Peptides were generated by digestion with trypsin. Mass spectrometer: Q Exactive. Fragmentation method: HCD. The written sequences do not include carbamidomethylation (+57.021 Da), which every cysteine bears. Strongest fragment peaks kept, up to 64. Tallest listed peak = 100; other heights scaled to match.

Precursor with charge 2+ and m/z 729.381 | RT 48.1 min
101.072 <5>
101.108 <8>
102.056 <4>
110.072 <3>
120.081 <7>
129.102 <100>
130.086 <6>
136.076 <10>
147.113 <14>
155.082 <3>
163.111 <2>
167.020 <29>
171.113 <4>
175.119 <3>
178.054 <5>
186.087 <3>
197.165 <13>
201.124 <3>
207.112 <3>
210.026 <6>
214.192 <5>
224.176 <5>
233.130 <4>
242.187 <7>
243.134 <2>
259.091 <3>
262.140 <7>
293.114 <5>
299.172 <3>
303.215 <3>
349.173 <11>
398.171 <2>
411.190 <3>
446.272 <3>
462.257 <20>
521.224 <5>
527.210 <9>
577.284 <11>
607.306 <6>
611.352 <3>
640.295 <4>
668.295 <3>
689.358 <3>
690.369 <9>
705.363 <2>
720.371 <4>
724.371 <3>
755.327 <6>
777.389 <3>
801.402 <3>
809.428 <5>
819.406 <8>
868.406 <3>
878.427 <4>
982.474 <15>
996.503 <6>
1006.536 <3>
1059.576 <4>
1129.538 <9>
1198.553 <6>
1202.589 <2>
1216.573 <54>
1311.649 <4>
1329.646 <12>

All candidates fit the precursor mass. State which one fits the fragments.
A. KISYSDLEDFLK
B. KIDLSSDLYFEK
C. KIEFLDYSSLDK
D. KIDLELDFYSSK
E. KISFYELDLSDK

Final answer: E, KISFYELDLSDK. Ion matches (b and y): 7 for A, 5 for B, 8 for C, 5 for D and 13 for E.

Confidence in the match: 99%
Matched peaks: 129.10 = y1-H2O, 1216.57 = y10, 462.26 = y4, 982.47 = y8, 147.11 = y1, 349.17 = y3, 577.28 = y5, 136.08 = imm Y, 690.37 = y6, 1129.54 = y9, 819.41 = y7, 101.11 = a1, 262.14 = y2, 242.19 = b2, 120.08 = imm F, 996.50 = b8, 130.09 = y1-NH3, 224.18 = b2-H2O, 214.19 = a2, 521.22 = int YELD, 293.11 = int YE, 102.06 = imm E, 720.37 = prec-H2O^2, 1311.65 = b11, 801.40 = y7-H2O, 201.12 = int IS, 398.17 = int SFY, 243.13 = int EL